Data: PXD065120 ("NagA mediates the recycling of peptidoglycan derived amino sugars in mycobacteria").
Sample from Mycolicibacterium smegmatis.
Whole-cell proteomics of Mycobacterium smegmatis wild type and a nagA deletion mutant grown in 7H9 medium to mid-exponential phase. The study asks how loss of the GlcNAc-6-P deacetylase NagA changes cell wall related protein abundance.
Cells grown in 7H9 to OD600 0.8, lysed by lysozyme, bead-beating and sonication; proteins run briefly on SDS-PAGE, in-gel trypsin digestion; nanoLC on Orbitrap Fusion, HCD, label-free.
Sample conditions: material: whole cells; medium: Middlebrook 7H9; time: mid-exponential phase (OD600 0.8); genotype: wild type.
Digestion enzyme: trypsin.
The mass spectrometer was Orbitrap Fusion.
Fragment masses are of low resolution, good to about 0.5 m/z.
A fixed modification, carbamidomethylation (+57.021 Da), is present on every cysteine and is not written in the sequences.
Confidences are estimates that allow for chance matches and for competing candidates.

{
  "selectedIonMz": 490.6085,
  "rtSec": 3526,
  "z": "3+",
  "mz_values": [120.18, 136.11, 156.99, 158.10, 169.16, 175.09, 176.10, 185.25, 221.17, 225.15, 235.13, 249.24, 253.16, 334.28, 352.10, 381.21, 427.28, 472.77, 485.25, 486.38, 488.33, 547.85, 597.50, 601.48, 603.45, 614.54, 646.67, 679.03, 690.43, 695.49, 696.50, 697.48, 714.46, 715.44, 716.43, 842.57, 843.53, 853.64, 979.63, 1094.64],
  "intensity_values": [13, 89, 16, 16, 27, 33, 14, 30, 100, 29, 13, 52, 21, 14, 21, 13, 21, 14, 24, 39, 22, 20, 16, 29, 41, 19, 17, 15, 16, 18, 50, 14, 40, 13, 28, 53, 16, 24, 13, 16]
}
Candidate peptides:
* LYVDHQLDVIVR, 0.99
Modifications: none
Formula: C67H108N18O19
Error: -0.1 ppm
Share of listed intensity explained: 43%
Order taken from the database: V9-V11
Annotation: {"immonium Y": 136.11, "y1-NH3": 158.10, "y1": 175.09, "a2": 249.24, "y4": 486.38, "y9^2": 547.85, "y10^2": 597.50, "y5": 601.48, "y11^2": 679.03, "y6": 714.46, "y6 iso1": 715.44, "y7": 842.57, "y7 iso1": 843.53, "y8": 979.63, "y9": 1094.64}